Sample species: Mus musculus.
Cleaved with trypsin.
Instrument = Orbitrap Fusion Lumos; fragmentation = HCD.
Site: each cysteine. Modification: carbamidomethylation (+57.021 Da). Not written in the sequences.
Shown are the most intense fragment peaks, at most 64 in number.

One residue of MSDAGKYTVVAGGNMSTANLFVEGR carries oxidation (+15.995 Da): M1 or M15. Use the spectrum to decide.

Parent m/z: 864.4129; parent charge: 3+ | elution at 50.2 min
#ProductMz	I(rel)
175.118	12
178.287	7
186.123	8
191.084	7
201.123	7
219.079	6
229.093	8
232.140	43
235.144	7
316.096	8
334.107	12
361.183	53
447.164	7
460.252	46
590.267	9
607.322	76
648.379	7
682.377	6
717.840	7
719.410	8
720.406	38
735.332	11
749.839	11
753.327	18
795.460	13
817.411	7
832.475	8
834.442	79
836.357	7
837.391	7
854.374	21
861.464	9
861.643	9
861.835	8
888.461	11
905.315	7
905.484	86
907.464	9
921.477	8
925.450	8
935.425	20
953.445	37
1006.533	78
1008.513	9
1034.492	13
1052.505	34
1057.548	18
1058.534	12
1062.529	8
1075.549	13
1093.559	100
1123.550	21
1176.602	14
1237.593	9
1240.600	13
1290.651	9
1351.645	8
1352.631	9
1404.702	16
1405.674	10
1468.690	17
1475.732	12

b8 at 854.374, b9 at 953.445 and b10 at 1052.505 can be explained by M15 but not by M1. Result: site M15, MSDAGKYTVVAGGNM(ox)STANLFVEGR.

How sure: confident, 99%
Fragment matches:
ion	m/z
y1	175.118
y2	232.140
y3	361.183
y4	460.252
y5	607.322
y6	720.406
y7	834.442
y8	905.484
y9	1006.533
y10	1093.559
y11	1240.600
y14	1468.690
b2	219.079
b3	334.107
b6	590.267
b7	753.327
b8	854.374
b9	953.445
b10	1052.505
b11	1123.550
b13	1237.593
b14	1351.645
b15²⁺	749.839
y7-NH3	817.411
y8-NH3	888.461
y10-H2O	1075.549
y11-CH4SO	1176.602
y12-CH4SO	1290.651
y15-CH4SO	1475.732
b3-H2O	316.096
b8-H2O	836.357
b9-H2O	935.425
b10-H2O	1034.492
a2	191.084
a9	925.450
internal-GK	186.123
internal-TV	201.123
internal-GGN	229.093